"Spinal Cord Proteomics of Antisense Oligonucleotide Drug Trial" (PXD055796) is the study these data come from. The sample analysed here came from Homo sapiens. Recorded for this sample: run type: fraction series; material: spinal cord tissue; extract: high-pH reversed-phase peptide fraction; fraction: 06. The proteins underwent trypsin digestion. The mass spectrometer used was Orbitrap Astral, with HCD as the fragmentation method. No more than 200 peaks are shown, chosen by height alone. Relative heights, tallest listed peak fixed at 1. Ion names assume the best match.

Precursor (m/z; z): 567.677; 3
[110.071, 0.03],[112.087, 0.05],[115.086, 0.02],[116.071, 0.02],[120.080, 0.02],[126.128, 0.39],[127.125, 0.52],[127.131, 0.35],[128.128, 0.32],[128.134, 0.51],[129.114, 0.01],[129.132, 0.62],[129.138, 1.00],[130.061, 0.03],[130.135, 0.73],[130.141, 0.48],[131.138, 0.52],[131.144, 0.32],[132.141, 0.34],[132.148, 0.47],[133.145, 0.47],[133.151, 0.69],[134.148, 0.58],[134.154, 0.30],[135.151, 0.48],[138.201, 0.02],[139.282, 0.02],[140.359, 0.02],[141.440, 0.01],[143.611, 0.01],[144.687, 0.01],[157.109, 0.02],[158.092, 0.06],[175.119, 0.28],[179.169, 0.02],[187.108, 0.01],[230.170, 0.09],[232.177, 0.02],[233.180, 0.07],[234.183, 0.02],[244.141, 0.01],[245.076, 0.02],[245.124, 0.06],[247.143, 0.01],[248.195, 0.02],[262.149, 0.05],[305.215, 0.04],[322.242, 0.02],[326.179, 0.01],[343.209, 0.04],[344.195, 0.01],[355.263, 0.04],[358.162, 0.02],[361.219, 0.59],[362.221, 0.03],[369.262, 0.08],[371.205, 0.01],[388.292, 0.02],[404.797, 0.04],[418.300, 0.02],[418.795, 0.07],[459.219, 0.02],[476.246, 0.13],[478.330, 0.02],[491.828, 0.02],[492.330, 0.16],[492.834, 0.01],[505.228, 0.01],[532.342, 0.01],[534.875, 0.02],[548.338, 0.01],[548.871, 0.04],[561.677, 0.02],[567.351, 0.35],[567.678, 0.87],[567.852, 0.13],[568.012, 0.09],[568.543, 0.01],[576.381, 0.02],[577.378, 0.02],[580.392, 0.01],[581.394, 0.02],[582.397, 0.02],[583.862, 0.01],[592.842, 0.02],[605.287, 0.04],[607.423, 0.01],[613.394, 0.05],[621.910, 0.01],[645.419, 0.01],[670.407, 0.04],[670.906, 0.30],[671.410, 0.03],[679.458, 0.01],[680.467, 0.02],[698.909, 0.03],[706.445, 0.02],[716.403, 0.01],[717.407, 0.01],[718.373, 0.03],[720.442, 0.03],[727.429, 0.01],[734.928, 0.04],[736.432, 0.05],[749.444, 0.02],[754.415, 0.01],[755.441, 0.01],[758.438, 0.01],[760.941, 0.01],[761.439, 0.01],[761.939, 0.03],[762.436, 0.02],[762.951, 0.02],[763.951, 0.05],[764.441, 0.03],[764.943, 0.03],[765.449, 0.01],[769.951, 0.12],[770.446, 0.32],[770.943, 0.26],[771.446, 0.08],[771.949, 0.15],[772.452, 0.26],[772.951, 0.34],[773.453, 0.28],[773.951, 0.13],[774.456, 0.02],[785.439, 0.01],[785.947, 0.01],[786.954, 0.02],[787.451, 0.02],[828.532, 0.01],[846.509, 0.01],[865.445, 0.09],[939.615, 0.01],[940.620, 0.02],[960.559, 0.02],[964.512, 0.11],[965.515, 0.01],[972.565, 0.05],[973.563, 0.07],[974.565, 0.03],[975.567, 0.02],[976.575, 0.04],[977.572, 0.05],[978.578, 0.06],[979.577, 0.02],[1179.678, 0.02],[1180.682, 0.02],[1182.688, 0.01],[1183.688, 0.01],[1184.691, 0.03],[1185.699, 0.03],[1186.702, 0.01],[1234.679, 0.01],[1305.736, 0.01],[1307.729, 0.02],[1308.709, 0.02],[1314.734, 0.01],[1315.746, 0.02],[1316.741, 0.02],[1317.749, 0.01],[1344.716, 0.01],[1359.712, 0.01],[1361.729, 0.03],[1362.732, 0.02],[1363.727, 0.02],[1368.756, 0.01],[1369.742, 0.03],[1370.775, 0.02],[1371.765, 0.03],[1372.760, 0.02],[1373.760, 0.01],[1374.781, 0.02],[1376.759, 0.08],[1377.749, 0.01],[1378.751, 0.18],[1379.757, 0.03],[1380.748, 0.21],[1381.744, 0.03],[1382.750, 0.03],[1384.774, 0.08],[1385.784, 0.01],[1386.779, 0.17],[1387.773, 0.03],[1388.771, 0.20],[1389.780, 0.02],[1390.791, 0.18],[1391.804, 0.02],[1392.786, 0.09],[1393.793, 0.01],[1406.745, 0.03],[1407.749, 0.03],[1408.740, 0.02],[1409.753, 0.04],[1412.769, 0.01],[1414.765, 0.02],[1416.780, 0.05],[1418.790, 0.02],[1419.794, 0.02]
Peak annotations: [(175.119, "y1"), (262.149, "y2"), (361.219, "y3"), (476.246, "y4"), (605.287, "y5"), (718.373, "y6"), (865.445, "y7"), (964.512, "y8"), (369.262, "b1++"), (418.795, "b2++"), (492.330, "b3++"), (548.871, "b4++"), (613.394, "b5++"), (670.906, "b6++"), (720.442, "b7++"), (763.951, "b8++"), (157.109, "y1-H2O"), (158.092, "y1-NH3"), (244.141, "y2-H2O"), (245.124, "y2-NH3"), (343.209, "y3-H2O"), (344.195, "y3-NH3"), (459.219, "y4-NH3"), (755.441, "b8-NH3++"), (561.677, "precursor-H2O+++"), (567.678, "precursor+++"), (358.162, "int. IED"), (505.228, "int. FIED"), (112.087, "imm R-NH3"), (120.080, "imm F"), (129.114, "imm R"), (305.215, "whole tag"), (126.128, "reporter"), (127.125, "reporter"), (127.131, "reporter"), (128.128, "reporter"), (128.134, "reporter"), (129.132, "reporter"), (129.138, "reporter"), (130.135, "reporter"), (130.141, "reporter"), (131.138, "reporter"), (131.144, "reporter"), (132.141, "reporter"), (132.148, "reporter"), (133.145, "reporter"), (133.151, "reporter"), (134.148, "reporter"), (134.154, "reporter"), (135.151, "reporter"), (362.221, "y3 13C"), (492.834, "b3++ 13C"), (568.012, "precursor+++ 13C"), (671.410, "b6++ 13C"), (965.515, "y8 13C")]
Match: [TMTpro]-K[TMTpro]VFIEDVSR
Confidence: 0.99
Not ruled out: n/a
Mods: a TMTpro tag on the N-terminus and a TMTpro tag on K1; Elemental formula: C65[13C]14H131N15[15N]4O21; Calculated monoisotopic mass: 1700.0118 Da; From protein: Argininosuccinate synthase (ASS1, P00966); Species: Homo sapiens; Observed mass: 1700.009 Da; Order not fixed by the main ion series: none